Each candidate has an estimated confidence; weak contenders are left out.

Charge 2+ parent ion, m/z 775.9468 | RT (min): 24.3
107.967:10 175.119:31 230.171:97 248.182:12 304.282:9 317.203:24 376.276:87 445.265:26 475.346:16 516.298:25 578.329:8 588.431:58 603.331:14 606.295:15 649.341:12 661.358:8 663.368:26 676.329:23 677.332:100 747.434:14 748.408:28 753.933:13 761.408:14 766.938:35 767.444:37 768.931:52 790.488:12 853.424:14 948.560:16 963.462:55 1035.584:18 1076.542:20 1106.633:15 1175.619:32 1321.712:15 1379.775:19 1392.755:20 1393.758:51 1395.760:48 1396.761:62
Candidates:
  [TMT6plex]-SQASGTSDLVK[TMT6plex] [0.99]
Elemental formula: C60[13C]8H117N15[15N]2O23 | Calculated monoisotopic mass: 1549.8717 Da | Matched intensity: 50% | Protein: CWF19 like cell cycle control factor 2 (Cwf19l2, A0ABK0M071) | Residues: 327-337 | Organism: Rattus norvegicus | Observed mass: 1549.879 Da | Order not fixed by the main ion series: G5-T6, S7-D8
Fragment annotation:
230.171: whole tag
317.203: b1
376.276: y1
445.265: b2
475.346: y2
516.298: b3
588.431: y3
603.331: b4
761.408: b6
766.938: precursor-H2O++
767.444: precursor-NH3++
790.488: y5
948.560: y7
963.462: b8
1035.584: y8
1076.542: b9
1106.633: y9
1175.619: b10

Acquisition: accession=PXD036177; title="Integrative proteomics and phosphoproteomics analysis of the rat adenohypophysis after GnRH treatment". The sample was taken from Rattus norvegicus. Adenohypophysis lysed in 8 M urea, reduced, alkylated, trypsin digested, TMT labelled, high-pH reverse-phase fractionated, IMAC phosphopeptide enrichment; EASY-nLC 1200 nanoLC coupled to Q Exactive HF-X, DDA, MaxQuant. Recorded for this sample: material: adenohypophysis; multiplexed conditions: negative control and GnRH (gonadorelin) treated. Proteins were proteolysed with trypsin. Fragmentation was carried out by HCD.